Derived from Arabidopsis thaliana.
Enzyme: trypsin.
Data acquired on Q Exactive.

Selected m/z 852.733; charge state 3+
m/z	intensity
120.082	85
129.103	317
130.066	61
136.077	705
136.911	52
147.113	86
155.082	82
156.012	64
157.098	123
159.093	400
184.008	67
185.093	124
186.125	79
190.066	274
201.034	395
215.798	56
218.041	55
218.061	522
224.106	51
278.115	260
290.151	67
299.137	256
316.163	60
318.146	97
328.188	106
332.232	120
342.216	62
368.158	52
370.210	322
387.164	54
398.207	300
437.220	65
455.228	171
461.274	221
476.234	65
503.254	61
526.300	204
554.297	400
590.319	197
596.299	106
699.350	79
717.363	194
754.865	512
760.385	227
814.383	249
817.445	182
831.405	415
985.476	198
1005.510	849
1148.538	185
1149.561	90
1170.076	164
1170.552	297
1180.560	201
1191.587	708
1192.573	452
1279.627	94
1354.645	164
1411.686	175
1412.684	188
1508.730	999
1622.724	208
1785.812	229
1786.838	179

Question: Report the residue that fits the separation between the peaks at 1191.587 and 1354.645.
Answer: The gap is 163.058, which matches tyrosine (Y), residue mass 163.063.

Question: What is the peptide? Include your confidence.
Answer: GC(+57.02)PSGGVGVYNPGYWGMNIEEGKK (0.99)

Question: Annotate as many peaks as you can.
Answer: 129.10 y1-H2O, 136.08 imm(Y), 147.11 y1, 155.08 int. PG, 157.10 int. GV, 159.09 imm(W), 185.09 int. PS, 186.13 int. GK, 190.07 a2, 218.06 b2, 278.12 int. YN, 299.14 int. PSGG, 318.15 int. PGY, 332.23 y3, 398.21 int. PSGGV, 455.23 int. PSGGVG, 461.27 y4, 503.25 y9^2, 590.32 y5, 596.30 y10^2, 754.87 y13^2, 817.45 y7, 1005.51 y9, 1170.08 y22^2, 1191.59 y10, 1354.65 y11, 1411.69 y12, 1412.68 y12+i, 1508.73 y13, 1785.81 y15

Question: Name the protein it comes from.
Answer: Alpha-L-arabinofuranosidase 1 (ASD1, Q9SG80), residues 135 to 158 (shared; other genes: 2).